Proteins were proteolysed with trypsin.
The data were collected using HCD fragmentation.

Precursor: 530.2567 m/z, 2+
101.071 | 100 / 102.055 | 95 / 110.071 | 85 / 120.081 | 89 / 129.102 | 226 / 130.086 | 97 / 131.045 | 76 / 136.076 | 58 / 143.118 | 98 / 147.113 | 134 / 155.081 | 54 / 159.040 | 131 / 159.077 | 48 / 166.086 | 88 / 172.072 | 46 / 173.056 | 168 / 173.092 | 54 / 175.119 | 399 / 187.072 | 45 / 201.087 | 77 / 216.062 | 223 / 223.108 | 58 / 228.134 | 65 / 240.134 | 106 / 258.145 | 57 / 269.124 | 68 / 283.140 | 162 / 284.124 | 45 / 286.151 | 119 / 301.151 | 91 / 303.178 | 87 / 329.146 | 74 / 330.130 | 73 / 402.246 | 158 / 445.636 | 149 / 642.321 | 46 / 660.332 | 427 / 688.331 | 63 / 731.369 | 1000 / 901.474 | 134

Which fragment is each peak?
immonium Q: 101.071
immonium E: 102.055
a_1: 131.045
b_1: 159.040
int AE-CO: 173.092
y_1: 175.119
int AE: 201.087
b_2: 216.062
int VQ: 228.134
y_2-NH3: 286.151
a_3: 301.151
y_2: 303.178
b_3: 329.146
int AEE: 330.130
y_3: 402.246
y_5-H2O: 642.321
y_5: 660.332
y_6: 731.369
y_8: 901.474

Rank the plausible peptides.
[Carbamyl]-DGLAEEVQR, probability 99%

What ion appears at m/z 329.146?
At m/z 329.146: b_3, corresponding to the first 3 residues (DGL), charge 1+.

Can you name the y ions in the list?
y1, y2, y3, y5, y6 and y8.

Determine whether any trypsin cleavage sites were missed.
Missed cleavages: none.

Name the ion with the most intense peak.
The ion y_6 gives the peak at m/z 731.369; it corresponds to the last 6 residues (AEEVQR), charge 1+.